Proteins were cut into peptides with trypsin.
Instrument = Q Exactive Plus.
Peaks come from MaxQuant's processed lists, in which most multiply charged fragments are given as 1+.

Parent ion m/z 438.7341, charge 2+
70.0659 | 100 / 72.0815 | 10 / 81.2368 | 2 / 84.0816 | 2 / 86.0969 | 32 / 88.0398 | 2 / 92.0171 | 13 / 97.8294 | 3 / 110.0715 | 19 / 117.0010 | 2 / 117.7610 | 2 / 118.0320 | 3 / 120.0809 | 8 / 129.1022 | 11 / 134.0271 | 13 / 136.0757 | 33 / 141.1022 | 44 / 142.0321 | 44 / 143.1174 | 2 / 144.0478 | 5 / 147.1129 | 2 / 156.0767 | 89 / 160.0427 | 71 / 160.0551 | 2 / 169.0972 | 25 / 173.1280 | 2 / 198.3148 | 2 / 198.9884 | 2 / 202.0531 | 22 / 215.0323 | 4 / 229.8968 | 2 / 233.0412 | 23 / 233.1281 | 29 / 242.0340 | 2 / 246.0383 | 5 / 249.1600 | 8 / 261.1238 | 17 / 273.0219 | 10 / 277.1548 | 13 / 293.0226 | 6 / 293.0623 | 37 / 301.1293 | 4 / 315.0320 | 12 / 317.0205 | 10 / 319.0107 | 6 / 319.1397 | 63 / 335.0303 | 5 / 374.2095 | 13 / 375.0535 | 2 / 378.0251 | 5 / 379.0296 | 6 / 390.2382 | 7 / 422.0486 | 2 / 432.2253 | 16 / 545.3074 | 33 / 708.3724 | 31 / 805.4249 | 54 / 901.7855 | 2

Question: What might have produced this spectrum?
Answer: APYLIYH [0.99]

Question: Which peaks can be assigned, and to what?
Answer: 70.0659 imm(P); 86.0969 imm(L/I); 110.0715 imm(H); 136.0757 imm(Y); 141.1022 a_2; 156.0767 y_1; 169.0972 b_2; 233.1281 PY-CO internal; 249.1600 YL-CO internal; 261.1238 PY internal; 277.1548 YL internal; 301.1293 y_2-H2O; 319.1397 y_2; 374.2095 PYL internal; 390.2382 YLI internal; 432.2253 y_3; 545.3074 y_4; 708.3724 y_5; 805.4249 y_6

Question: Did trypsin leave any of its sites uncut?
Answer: Count: 0.

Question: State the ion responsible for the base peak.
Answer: The peak at m/z 70.0659 is assigned to imm(P), which represents the immonium ion of proline.